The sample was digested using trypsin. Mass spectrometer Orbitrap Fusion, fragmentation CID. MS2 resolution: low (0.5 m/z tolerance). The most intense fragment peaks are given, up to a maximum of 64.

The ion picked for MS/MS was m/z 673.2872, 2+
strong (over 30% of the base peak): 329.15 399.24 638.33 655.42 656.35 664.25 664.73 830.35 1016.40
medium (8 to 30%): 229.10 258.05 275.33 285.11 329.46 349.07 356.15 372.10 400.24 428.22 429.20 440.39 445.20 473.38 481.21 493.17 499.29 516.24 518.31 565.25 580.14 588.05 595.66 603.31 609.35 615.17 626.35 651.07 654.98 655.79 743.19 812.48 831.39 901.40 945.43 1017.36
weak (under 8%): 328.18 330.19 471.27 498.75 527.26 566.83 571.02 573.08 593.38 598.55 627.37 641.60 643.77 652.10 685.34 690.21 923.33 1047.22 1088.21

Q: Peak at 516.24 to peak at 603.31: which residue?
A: Here the gap is 87.07, a match for serine (S) with its residue mass of 87.03.

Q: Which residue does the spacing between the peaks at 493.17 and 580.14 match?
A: The residue mass of serine (S) is 87.03, which matches the gap of 86.97.

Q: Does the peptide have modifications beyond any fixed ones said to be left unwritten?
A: No, none to report.

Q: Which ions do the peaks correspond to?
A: 349.07 = y3; 493.17 = y5; 580.14 = y6; 743.19 = y7; 372.10 = y7++; 830.35 = y8; 901.40 = y9; 1016.40 = y10; 565.25 = y11++; 330.19 = b3; 445.20 = b4; 516.24 = b5; 603.31 = b6; 923.33 = b9-NH3; 664.73 = prec-H2O++; 831.39 = y8 isotope; 1017.36 = y10 isotope

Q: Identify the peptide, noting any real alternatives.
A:
1. TDIDASYSSGSDK (confidence 0.99)